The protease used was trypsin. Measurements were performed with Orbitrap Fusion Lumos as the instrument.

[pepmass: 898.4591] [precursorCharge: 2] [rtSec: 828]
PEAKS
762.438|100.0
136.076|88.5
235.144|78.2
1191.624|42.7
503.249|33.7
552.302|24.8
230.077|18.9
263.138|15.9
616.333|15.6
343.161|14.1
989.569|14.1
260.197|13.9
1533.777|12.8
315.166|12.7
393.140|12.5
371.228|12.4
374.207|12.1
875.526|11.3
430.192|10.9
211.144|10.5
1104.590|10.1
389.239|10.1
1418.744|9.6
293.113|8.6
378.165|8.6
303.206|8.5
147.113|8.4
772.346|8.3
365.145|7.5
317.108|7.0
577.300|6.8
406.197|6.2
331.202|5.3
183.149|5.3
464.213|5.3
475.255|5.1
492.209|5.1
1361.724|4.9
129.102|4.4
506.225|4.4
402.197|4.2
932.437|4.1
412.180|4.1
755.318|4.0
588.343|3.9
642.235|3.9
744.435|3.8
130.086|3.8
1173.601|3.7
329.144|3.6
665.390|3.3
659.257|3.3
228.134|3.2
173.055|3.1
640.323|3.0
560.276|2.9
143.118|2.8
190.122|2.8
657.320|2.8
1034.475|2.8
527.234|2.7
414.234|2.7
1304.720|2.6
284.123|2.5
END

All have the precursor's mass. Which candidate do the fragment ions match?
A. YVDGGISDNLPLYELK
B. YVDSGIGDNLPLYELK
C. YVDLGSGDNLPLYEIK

A, that is, YVDGGISDNLPLYELK.

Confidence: high
Peak labels:
mz,ion
147.11,y1
260.20,y2
389.24,y3
552.30,y4
665.39,y5
762.44,y6
875.53,y7
989.57,y8
1104.59,y9
1191.62,y10
1361.72,y12
1418.74,y13
1533.78,y14
263.14,b2
378.17,b3
492.21,b5
1034.48,b10
129.10,y1-H2O
130.09,y1-NH3
371.23,y3-H2O
744.44,y6-H2O
235.14,a2
464.21,a5
173.06,int(DG)
183.15,int(LP-CO)
211.14,int(LP)
228.13,int(NL)
230.08,int(DN)
293.11,int(YE)
315.17,int(GGIS)
317.11,int(SDN)
329.14,int(VDGG)
343.16,int(DNL)
374.21,int(PLY)
406.20,int(LYE)
430.19,int(ISDN)
503.25,int(PLYE)
616.33,int(PLYEL)
136.08,immonium Y